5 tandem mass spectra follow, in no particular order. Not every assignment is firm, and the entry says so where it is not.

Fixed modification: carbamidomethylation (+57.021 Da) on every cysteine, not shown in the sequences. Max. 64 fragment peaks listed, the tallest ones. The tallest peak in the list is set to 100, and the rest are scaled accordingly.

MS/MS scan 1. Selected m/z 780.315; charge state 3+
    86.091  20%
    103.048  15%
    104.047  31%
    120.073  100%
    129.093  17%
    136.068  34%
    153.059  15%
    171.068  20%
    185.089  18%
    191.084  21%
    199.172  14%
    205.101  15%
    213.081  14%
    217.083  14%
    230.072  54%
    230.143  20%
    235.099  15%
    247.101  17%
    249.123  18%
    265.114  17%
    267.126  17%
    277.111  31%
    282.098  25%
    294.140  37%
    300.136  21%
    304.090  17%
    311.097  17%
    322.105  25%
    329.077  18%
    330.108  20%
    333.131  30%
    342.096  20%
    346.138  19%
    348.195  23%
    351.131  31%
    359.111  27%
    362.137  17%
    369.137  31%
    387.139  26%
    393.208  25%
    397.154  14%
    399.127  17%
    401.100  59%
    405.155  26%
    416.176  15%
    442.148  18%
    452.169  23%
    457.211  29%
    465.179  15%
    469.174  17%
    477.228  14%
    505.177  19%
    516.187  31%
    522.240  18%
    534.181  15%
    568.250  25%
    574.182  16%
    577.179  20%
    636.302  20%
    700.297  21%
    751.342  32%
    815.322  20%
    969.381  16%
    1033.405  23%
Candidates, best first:
1) ETSSM(+15.99)FVTMFESMDNEYM(+15.99)K: medium, 70%
2) ETSSMFVTM(+15.99)FESMDNEYM(+15.99)K: very low, 20%
Too few site-determining ions to place the modification firmly.
What each peak is, taking the likeliest candidate: 457.211 y3; 534.181 b5-H2O; 636.302 y5-CH4SO; 700.297 y5; 815.322 y6

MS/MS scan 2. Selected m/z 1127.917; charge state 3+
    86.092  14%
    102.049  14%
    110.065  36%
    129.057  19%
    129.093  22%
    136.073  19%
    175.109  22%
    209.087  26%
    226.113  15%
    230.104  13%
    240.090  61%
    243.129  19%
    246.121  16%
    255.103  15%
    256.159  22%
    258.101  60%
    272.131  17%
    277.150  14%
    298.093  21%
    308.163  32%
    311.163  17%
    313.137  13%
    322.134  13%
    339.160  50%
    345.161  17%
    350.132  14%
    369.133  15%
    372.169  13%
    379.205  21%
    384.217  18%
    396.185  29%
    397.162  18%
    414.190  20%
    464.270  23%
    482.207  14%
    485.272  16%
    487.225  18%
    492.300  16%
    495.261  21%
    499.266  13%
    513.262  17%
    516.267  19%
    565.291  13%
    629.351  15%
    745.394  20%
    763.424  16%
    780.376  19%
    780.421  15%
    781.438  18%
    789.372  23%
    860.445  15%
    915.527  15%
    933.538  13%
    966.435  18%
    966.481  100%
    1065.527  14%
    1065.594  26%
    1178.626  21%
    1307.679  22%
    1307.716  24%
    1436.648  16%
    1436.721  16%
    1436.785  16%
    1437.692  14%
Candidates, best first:
1) EQVGVIHGIAHCIAFANKEELVGEYLNTNR: fairly high, 90%
What each peak is: 136.073 immonium Y; 272.131 y2-NH3; 339.160 b3-H2O; 345.161 CIA internal; 396.185 b4-H2O; 414.190 b4; 487.225 y4-NH3; 495.261 b5-H2O; 513.262 b5; 745.394 b7-H2O; 763.424 b7; 780.421 y6; 915.527 b9-H2O; 933.538 b9; 966.481 y8; 1065.527 y9; 1178.626 y10; 1307.679 y11; 1436.721 y12

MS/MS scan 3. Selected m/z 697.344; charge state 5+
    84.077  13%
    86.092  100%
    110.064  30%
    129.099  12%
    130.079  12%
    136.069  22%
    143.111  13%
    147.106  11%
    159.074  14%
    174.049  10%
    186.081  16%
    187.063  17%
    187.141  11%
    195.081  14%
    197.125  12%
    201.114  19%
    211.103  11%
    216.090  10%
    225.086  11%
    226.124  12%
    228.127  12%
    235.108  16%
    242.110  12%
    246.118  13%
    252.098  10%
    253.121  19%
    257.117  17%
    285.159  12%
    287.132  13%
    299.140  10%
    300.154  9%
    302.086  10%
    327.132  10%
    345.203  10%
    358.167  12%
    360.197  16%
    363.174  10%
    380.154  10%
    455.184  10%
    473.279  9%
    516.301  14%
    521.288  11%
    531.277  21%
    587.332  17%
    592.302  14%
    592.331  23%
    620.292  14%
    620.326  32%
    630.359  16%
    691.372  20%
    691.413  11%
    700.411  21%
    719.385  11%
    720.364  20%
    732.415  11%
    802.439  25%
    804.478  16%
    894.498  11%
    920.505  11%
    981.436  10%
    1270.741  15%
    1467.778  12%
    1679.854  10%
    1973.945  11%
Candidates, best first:
1) RAGYTAVISHRSGETEDS(+79.97)TIADIAVATNAGQIK: very low, 15%
2) RAGYTAVISHRS(+79.97)GETEDSTIADIAVATNAGQIK: very low, 10%
3) RAGYTAVISHRSGETEDST(+79.97)IADIAVATNAGQIK: very low, 10%
4) RAGYTAVIS(+79.97)HRSGETEDSTIADIAVATNAGQIK: very low, 10%
5) something else: low, 55%
Too few site-determining ions to place the modification firmly.
What each peak is, taking the likeliest candidate: 360.197 b7++; 630.359 y6; 719.385 b7; 802.439 y8

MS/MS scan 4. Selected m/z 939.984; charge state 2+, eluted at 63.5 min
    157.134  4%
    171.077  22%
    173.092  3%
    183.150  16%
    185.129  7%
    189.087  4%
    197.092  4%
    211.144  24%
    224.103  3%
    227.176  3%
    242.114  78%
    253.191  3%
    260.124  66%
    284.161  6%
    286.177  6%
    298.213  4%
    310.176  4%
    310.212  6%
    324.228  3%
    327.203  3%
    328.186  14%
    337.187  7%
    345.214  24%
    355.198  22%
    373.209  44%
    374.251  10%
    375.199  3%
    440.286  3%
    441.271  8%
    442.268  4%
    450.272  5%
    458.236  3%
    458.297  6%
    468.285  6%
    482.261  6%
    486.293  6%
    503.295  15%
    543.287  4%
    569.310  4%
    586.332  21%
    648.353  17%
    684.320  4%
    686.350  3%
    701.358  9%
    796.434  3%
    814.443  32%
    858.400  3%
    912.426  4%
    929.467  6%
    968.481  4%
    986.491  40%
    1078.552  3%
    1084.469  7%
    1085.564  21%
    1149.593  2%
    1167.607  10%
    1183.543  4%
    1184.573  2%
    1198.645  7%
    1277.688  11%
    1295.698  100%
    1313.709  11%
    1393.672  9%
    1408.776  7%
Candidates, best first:
1) STALLPLVGDIDT(+79.97)ERAK: high, 99%
What each peak is: 157.134 AL-CO internal; 171.077 b2-H2O; 173.092 TA internal; 183.150 LP-CO internal; 185.129 AL internal; 189.087 b2; 211.144 LP internal; 227.176 LL internal; 242.114 b3-H2O; 260.124 b3; 286.177 TAL internal; 298.213 ALL internal; 310.212 PLV internal; 324.228 LLP internal; 345.214 a4; 355.198 b4-H2O; 373.209 b4; 374.251 y3; 458.297 a5; 468.285 b5-H2O; 482.261 PLVGD internal; 486.293 b5; 503.295 y4; 543.287 y10-H3PO4++; 586.332 y5-H3PO4; 648.353 y12-H3PO4++; 701.358 y6-H3PO4; 814.443 y7-H3PO4; 912.426 y7; 929.467 y8-H3PO4; 986.491 y9-H3PO4; 1084.469 y9; 1085.564 y10-H3PO4; 1183.543 y10; 1198.645 y11-H3PO4; 1295.698 y12-H3PO4; 1393.672 y12; 1408.776 y13-H3PO4

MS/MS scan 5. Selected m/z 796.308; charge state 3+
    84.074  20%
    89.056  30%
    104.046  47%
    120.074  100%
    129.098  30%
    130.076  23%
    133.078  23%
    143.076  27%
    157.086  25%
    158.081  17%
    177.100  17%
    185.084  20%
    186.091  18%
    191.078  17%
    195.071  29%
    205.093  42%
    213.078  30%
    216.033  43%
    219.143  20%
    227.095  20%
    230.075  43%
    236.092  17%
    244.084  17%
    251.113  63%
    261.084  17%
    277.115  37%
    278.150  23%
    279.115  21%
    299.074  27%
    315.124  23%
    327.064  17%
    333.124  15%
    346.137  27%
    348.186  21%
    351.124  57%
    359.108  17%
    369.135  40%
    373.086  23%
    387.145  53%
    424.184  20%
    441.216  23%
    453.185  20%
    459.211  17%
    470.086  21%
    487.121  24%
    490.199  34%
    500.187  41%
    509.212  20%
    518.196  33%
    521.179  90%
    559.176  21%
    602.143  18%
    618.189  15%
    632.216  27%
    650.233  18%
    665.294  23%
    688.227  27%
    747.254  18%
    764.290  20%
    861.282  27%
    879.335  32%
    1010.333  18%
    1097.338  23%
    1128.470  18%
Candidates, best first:
1) ETSSMFVTMFESMDNEY(+79.97)MK: low, 60%
2) something else: low, 40%
What each peak is: 278.150 y2; 387.145 b4-H2O; 518.196 b5-H2O; 521.179 y3; 632.216 y4-H2O; 650.233 y4; 747.254 y5-NH3; 861.282 y6-H2O; 1010.333 y7

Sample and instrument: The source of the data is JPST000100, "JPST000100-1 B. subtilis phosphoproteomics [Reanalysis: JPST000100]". The sample was prepared from Bacillus subtilis. Enzyme: trypsin. The mass spectrometer used for acquisition was TripleTOF 5600.